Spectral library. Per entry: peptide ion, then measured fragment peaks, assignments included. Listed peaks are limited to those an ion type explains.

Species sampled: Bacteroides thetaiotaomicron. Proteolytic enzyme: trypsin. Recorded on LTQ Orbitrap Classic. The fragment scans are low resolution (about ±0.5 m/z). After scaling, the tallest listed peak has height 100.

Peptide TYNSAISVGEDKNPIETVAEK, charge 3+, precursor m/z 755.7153
237.2 <9> a2; 265.0 <6> b2
444.0 <7> y8++; 519.2 <6> b5-H2O
537.3 <3> b5; 547.4 <2> y5
565.1 <2> y10++; 622.6 <4> y11++
632.4 <3> b6-H2O; 650.4 <4> b6
676.4 <8> y6; 690.6 <7> b13++
715.6 <20> y13++; 719.4 <4> b7-H2O
737.4 <24> b7; 738.4 <32> b14++
789.5 <3> y7; 808.7 <37> y15++
860.1 <2> b16++; 865.3 <55> y16++
886.5 <13> y8; 887.6 <3> y8 13C
900.6 <10> y17++; 944.4 <29> y18++
992.4 <25> y19-H2O++ or y19-NH3++; 1001.1 <100> y19++
1379.7 <4> b13
Assignment confidence: confident